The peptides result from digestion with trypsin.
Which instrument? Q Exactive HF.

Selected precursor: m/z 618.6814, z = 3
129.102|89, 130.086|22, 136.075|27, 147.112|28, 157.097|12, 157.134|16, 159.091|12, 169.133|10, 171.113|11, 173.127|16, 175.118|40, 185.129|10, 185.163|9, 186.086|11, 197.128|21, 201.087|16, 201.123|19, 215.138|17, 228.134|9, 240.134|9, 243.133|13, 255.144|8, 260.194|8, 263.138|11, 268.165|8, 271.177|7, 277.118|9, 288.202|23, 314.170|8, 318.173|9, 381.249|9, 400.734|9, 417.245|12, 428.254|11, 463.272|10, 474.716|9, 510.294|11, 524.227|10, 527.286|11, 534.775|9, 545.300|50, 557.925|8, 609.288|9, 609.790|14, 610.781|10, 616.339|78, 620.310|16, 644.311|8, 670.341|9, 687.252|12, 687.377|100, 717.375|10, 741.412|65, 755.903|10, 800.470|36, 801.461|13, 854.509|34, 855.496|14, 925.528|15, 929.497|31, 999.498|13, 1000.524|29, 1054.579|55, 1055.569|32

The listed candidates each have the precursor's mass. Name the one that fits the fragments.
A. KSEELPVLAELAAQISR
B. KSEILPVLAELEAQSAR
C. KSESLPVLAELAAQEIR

C. Matches (b and y ions) = 1 for A, 1 for B and 15 for C.

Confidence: 99%
Peak annotations: 157.134 -> int. LA-CO | 169.133 -> int. PV-CO | 173.127 -> int. SL-CO | 175.118 -> y1 | 185.129 -> int. LA | 197.128 -> int. PV | 201.087 -> int. AE | 201.123 -> int. SL | 215.138 -> int. EL-CO | 243.133 -> int. EL | 271.177 -> y2-NH3 | 288.202 -> y2 | 314.170 -> int. LAE | 381.249 -> int. PVLA | 400.734 -> y7^2 | 417.245 -> y3 | 463.272 -> b9^2 | 510.294 -> int. PVLAE | 527.286 -> b5-H2O | 545.300 -> b5 | 616.339 -> y5 | 670.341 -> y6-NH3 | 687.377 -> y6 | 741.412 -> b7 | 800.470 -> y7 | 854.509 -> b8 | 925.528 -> b9 | 929.497 -> y8 | 1000.524 -> y9 | 1054.579 -> b10